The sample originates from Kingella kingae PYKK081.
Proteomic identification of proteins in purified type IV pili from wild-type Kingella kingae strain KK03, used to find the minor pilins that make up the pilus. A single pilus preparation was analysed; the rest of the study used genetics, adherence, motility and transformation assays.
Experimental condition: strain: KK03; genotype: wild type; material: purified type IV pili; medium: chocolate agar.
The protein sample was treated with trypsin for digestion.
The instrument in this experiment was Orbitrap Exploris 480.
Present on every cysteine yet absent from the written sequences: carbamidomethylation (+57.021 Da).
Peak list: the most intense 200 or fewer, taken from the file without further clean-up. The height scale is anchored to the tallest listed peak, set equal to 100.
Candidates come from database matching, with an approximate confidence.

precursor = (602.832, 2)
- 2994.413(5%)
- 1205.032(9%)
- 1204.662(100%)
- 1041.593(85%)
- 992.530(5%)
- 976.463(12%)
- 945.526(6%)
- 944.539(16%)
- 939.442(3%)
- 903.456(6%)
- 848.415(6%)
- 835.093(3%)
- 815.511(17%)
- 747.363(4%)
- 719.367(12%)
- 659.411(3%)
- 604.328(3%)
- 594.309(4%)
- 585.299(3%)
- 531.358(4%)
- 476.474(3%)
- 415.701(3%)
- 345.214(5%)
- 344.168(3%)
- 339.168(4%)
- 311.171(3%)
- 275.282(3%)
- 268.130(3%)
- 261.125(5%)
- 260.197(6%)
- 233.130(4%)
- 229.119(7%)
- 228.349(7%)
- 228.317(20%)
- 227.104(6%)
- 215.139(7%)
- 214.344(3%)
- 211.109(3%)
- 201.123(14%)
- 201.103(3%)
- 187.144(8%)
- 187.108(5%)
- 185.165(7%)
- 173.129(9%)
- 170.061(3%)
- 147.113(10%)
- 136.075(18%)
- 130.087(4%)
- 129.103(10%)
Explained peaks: 147.11 y1 | 260.20 y2 | 531.36 y5 | 659.41 y6 | 815.51 y8 | 944.54 y9 | 1041.59 y10 | 261.13 b2 | 129.10 y1-H2O | 130.09 y1-NH3 | 233.13 a2 | 594.31 p-NH3^2 | 1204.66 p | 136.08 immonium Y
Candidate peptides: {"YPEGVQSIALK": 0.99}
Chemical formula: C55H89N13O17
Theoretical neutral mass: 1203.6499 Da
Bond coverage: 7 of 10
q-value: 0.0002
Protein match: Large ribosomal subunit protein bL25 (rplY, A0AAX2J641)
Measured neutral mass: 1203.649 Da
Order not fixed by the main ion series: G4-V5, S7-A9